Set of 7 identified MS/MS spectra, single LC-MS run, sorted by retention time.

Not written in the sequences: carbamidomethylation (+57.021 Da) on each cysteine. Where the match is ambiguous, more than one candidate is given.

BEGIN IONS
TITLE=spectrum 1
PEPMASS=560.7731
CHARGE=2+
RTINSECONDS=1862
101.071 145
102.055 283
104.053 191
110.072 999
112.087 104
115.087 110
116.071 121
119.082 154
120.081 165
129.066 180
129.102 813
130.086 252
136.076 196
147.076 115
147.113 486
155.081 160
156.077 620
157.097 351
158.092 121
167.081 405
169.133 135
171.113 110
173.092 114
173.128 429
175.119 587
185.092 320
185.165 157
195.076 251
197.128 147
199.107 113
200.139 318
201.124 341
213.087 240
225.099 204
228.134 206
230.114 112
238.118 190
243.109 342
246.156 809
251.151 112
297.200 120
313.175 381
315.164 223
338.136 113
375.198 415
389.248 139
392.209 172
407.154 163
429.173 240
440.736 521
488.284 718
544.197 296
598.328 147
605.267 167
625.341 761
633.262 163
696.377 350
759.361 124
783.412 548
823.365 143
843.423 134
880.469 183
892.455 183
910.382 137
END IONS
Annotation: 175.12 [y1 +R] | 246.16 [y2 +A] | 375.20 [y3 +E] | 488.28 [y4 +L] | 625.34 [y5 +H] | 313.18 [y5^2+] | 696.38 [y6 +A] | 783.41 [y7 +S] | 392.21 [y7^2+] | 880.47 [y8 +P] | 440.74 [y8^2+] | 338.14 [b3 +[Gln->pyro-Glu]-QEP] | 633.26 [b6 +SAH] | 158.09 [y1-NH3] | 407.15 [b4-H2O] | 213.09 [a2] | 605.27 [a6] | 157.10 [PS-CO internal] | 167.08 [PS-H2O internal] | 185.09 [PS internal] | 251.15 [HL internal] | 101.07 [imm. Q] | 102.06 [imm. E] | 110.07 [imm. H] | 112.09 [imm. R-NH3]
Top hit: [Gln->pyro-Glu]-QEPSAHLEAR
Certainty: very high
Molecular formula: C47H73N15O17; Order not fixed by the main ion series: Q1-E2

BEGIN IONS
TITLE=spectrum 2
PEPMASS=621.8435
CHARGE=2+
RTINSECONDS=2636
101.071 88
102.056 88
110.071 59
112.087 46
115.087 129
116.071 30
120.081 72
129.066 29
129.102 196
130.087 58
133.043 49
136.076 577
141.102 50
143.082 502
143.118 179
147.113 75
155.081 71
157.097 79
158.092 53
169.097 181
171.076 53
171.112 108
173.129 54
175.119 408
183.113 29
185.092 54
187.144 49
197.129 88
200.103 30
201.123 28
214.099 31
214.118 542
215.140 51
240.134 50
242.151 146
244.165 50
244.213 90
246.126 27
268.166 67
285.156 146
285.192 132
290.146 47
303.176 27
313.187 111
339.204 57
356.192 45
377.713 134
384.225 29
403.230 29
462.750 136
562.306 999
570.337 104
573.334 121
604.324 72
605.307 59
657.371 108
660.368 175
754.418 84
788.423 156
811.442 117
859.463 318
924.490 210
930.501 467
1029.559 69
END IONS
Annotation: 175.12 [y1 +R] | 290.15 [y2 +D] | 403.23 [y3 +L] | 573.33 [y5 +GI] | 660.37 [y6 +S] | 788.42 [y7 +Q] | 859.46 [y8 +A] | 930.50 [y9 +A] | 1029.56 [y10 +V] | 143.08 [b2 +AA] | 214.12 [b3 +A] | 313.19 [b4 +V] | 384.23 [b5 +A] | 158.09 [y1-NH3] | 115.09 [a2] | 285.19 [a4] | 242.15 [AAV internal] | 101.07 [imm. Q] | 112.09 [imm. R-NH3]
Top hit: AAAVAAQSGILDR
Certainty: very high
Molecular formula: C52H91N17O18; Order not fixed by the main ion series: G9-I10

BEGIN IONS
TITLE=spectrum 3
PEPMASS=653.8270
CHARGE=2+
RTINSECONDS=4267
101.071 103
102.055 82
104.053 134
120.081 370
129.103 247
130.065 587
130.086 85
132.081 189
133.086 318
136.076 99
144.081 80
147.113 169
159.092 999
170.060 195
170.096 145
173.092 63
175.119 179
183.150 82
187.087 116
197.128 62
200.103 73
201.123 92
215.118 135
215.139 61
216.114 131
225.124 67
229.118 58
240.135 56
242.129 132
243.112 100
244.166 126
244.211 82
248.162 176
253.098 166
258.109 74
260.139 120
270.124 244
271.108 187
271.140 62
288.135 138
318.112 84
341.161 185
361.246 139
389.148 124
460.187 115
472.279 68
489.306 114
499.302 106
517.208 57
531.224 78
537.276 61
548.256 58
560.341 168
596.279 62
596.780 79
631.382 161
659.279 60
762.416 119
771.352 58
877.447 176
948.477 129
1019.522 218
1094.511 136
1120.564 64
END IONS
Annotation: 147.11 [y1 +K] | 248.16 [y2 +T] | 361.25 [y3 +I] | 489.31 [y4 +Q] | 560.34 [y5 +A] | 631.38 [y6 +A] | 762.42 [y7 +M] | 877.45 [y8 +D] | 948.48 [y9 +A] | 1019.52 [y10 +A] | 1120.56 [y11 +T] | 288.14 [b2 +WT] | 129.10 [y1-H2O] | 130.09 [y1-NH3] | 472.28 [y4-NH3] | 270.12 [b2-H2O] | 341.16 [b3-H2O] | 260.14 [a2] | 258.11 [AAD internal] | 271.14 [AAQ internal] | 318.11 [ADM internal] | 389.15 [AADM internal] | 101.07 [imm. Q] | 104.05 [imm. M] | 159.09 [imm. W]
Top hit: WTAADMAAQITK
Certainty: very high
Molecular formula: C57H91N15O18S; Order not fixed by the main ion series: none

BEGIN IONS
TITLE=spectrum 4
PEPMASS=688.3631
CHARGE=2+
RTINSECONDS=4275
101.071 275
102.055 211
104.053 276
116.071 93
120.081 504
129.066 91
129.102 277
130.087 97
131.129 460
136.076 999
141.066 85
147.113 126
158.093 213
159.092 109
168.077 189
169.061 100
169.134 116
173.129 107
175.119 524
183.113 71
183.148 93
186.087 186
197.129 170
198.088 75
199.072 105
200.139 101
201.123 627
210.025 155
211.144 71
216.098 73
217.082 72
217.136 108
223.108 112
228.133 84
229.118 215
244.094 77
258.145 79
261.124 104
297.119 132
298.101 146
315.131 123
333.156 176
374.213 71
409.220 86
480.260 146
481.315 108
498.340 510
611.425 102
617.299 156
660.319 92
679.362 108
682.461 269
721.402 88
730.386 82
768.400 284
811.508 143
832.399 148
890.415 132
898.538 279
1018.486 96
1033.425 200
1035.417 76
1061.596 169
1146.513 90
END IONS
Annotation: 175.12 [y1 +R] | 498.34 [y4 +PIL] | 611.43 [y5 +I] | 682.46 [y6 +A] | 811.51 [y7 +E] | 898.54 [y8 +S] | 1061.60 [y9 +Y] | 186.09 [b2 +QG] | 315.13 [b3 +E] | 481.32 [y4-NH3] | 168.08 [b2-H2O] | 169.06 [b2-NH3] | 297.12 [b3-H2O] | 298.10 [b3-NH3] | 101.07 [a1] | 158.09 [a2] | 679.36 [prec-H2O^2+] | 102.06 [imm. E] | 136.08 [imm. Y]
Top hit: QGEYSEAIPILR
Certainty: very high
Molecular formula: C61H98N16O20; Order not fixed by the main ion series: Q1-G2, P9-L11

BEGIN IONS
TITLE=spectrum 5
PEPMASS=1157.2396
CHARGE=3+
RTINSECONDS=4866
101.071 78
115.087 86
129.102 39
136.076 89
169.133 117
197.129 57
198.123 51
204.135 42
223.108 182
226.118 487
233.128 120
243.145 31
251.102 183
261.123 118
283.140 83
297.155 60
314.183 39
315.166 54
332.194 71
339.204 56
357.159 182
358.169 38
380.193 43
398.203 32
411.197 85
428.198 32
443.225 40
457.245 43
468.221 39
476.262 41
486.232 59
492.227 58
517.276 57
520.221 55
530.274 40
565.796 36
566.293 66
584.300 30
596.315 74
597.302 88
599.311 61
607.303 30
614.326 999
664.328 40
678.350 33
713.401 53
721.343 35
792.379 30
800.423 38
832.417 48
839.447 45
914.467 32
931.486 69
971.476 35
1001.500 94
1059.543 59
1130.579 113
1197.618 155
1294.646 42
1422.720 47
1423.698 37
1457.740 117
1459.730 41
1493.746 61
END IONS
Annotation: 204.14 [y2 +GK] | 332.19 [y3 +Q] | 517.28 [y5 +GQ] | 614.33 [y6 +P] | 713.40 [y7 +V] | 800.42 [y8 +S] | 914.47 [y9 +N] | 1001.50 [y10 +S] | 1197.62 [y12 +PV] | 599.31 [y12^2+] | 1457.74 [y14 +PY] | 251.10 [b2 +SY] | 839.45 [b7] | 1294.65 [b12] | 1422.72 [b13 +Q] | 1493.75 [b14 +A] | 129.10 [y1-H2O] | 314.18 [y3-H2O] | 315.17 [y3-NH3] | 597.30 [y6-NH3] | 443.23 [b4-H2O] | 223.11 [a2] | 169.13 [PV-CO internal] | 197.13 [PV internal] | 198.12 [PQ-CO internal] | 226.12 [PQ internal] | 233.13 [YP-CO internal] | 261.12 [YP internal] | 283.14 [PGQ internal] | 297.16 [QAP internal] | 339.20 [IPQ internal] | 357.16 [PQM internal] | 398.20 [PVSN internal] | 411.20 [PGQQ internal] | 428.20 [APQM internal] | 457.25 [PYPV internal] | 468.22 [PGQQG internal] | 476.26 [PQIH internal] | 520.22 [PQMY internal] | 584.30 [PVSNSV internal] | 607.30 [PQIHM internal] | 664.33 [PQIHMG internal] | 101.07 [imm. Q] | 136.08 [imm. Y]
Top hit: SYIPQIHMGPAVQAPQMYPYPVSNSVPGQQGK
Certainty: high
Molecular formula: C156H237N41O45S2; Order not fixed by the main ion series: S1-Y2, I3-H7, M8-V12, P15-Y18, P19-Y20, P21-V22, G28-Q29, G31-K32

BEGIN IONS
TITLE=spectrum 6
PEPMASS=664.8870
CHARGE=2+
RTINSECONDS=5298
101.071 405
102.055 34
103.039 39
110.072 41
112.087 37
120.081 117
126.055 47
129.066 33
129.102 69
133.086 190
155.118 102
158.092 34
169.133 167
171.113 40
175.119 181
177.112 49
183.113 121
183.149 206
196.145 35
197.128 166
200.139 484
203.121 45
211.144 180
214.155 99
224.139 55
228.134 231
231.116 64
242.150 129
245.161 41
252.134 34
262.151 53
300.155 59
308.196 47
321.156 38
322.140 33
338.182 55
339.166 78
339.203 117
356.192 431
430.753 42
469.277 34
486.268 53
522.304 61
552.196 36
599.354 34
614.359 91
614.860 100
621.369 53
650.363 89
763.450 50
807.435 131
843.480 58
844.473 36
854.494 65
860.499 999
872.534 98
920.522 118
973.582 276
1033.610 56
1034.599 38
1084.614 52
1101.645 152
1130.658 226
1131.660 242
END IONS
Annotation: 175.12 [y1 +R] | 262.15 [y2 +S] | 522.30 [y4 +FL] | 650.36 [y5 +Q] | 763.45 [y6 +L] | 860.50 [y7 +P] | 430.75 [y7^2+] | 973.58 [y8 +L] | 1101.65 [y9 +Q] | 228.13 [b2 +NL] | 356.19 [b3 +Q] | 469.28 [b4 +L] | 158.09 [y1-NH3] | 843.48 [y7-NH3] | 1084.61 [y9-NH3] | 599.35 [y10-NH3^2+] | 338.18 [b3-H2O] | 339.17 [b3-NH3] | 200.14 [a2] | 183.15 [LP-CO internal] | 211.14 [LP internal] | 214.16 [LQ-CO internal] | 242.15 [LQ internal] | 339.20 [QLP internal] | 486.27 [PLQF internal] | 101.07 [imm. Q] | 112.09 [imm. R-NH3] | 120.08 [imm. F]
Top hit: NLQLPLQFLSR
Certainty: very high
Molecular formula: C61H101N17O16; Order not fixed by the main ion series: N1-L2, F8-L9

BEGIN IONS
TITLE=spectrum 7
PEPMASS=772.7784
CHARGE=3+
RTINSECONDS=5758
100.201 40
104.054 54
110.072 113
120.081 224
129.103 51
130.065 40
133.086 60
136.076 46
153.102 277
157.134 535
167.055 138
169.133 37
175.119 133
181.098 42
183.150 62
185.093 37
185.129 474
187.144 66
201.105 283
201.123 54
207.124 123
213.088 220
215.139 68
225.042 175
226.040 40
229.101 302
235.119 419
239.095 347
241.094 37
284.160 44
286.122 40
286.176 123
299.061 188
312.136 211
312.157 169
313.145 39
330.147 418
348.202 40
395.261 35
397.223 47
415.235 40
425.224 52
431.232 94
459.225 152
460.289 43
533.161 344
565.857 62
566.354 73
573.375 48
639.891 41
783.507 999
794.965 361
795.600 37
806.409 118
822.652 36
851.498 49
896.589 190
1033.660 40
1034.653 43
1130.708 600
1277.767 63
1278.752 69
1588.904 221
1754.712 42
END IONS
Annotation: 175.12 [y1 +R] | 460.29 [y4 +AIT] | 573.38 [y5 +I] | 783.51 [y7 +PL] | 896.59 [y8 +L] | 1033.66 [y9 +H] | 1130.71 [y10 +P] | 565.86 [y10^2+] | 1277.77 [y11 +F] | 1588.90 [y14 +PDV] | 794.97 [y14^2+] | 851.50 [y15^2+ +I] | 185.13 [b2 +AL] | 286.18 [b3 +T] | 157.13 [a2] | 185.09 [PD-CO internal] | 187.14 [LT-CO internal] | 201.11 [PM-CO internal] | 207.12 [PH-CO internal] | 213.09 [PD internal] | 215.14 [LT internal] | 229.10 [PM internal] | 235.12 [PH internal] | 312.14 [TPM-H2O internal] | 312.16 [PDV internal] | 330.15 [TPM internal] | 348.20 [PHL internal] | 459.23 [PDVF internal] | 104.05 [imm. M] | 110.07 [imm. H] | 120.08 [imm. F] | 566.35 [y10^2+ 13C]
Top hit: ALTPMTIPDVFPHLPLIAITR
Certainty: very high
Molecular formula: C109H178N26O27S; Order not fixed by the main ion series: A1-L2, P4-T6, P8-V10, P15-L16, A18-T20

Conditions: In terms of species, the sample is from Homo sapiens. The study characterises protein phosphorylation changes in human primary macrophages infected with influenza A virus (H3N2 Udorn) for 6 hours, compared with uninfected cells. Digested lysates were fractionated by strong cation exchange, and the fractions were phosphopeptide-enriched and analysed by LC-MS/MS. HEPES/NP-40 lysis, reduction, alkylation, in-solution trypsin digestion, C18 desalting, SCX fractionation, Fe-IMAC phosphopeptide enrichment; EASY-nLC C18 nano-LC on a Q Exactive, positive-mode DDA top-10 HCD, 110 min gradient. Dissociation method: HCD.